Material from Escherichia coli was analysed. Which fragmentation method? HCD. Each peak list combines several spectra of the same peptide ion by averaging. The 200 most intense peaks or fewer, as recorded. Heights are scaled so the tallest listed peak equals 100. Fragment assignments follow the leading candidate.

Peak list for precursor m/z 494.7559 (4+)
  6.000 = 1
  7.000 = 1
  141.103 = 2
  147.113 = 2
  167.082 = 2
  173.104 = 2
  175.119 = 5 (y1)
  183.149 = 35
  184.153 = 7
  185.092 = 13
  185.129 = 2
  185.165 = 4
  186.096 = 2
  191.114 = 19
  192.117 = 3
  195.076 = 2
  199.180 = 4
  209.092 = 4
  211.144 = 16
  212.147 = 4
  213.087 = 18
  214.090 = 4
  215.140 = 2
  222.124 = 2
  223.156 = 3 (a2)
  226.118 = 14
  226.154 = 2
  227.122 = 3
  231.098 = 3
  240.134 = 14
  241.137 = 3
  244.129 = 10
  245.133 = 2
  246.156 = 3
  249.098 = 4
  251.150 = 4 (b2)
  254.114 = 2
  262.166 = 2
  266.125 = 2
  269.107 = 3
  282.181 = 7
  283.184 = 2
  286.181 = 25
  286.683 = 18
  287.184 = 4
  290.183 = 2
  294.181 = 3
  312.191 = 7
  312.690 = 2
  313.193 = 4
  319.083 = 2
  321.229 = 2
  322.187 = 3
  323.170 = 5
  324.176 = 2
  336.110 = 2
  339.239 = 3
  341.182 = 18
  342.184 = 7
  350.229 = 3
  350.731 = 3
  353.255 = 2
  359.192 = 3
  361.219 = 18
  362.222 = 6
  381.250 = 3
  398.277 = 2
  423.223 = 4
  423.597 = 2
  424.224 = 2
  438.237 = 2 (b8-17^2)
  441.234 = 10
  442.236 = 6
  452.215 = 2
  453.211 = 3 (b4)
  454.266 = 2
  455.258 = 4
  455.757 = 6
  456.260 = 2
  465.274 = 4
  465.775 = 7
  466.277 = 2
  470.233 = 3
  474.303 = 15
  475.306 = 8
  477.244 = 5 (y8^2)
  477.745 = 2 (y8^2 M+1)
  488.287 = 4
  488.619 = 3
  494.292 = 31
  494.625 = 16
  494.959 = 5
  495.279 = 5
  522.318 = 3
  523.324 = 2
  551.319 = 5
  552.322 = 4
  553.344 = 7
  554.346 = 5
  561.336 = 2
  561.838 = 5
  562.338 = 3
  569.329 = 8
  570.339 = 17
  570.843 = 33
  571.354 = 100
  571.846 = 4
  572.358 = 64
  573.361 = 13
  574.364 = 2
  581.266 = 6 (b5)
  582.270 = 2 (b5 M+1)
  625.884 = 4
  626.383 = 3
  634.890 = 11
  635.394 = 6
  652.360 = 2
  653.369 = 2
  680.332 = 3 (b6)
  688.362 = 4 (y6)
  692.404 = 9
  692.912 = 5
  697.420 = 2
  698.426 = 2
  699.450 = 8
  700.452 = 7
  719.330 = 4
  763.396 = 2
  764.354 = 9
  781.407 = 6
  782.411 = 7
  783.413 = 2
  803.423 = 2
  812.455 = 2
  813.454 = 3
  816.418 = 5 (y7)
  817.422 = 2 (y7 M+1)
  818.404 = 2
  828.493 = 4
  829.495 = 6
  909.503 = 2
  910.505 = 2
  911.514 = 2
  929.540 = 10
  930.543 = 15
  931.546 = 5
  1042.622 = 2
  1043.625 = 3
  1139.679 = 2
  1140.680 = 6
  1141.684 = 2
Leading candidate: HISDQVLVMHQGEVVER (0.90)
Mods: none
Elemental formula: C84H138N26O27S
Intensity explained: 5%
Cleavages seen: 8 of 16
Protein match: Putrescine export system ATP-binding protein SapF (sapF, P0AAH8)
Protein positions: 216-232
Species: Escherichia coli
Stretches of unproven order: H1-I2, S3-D4, L7-M9, G12-E16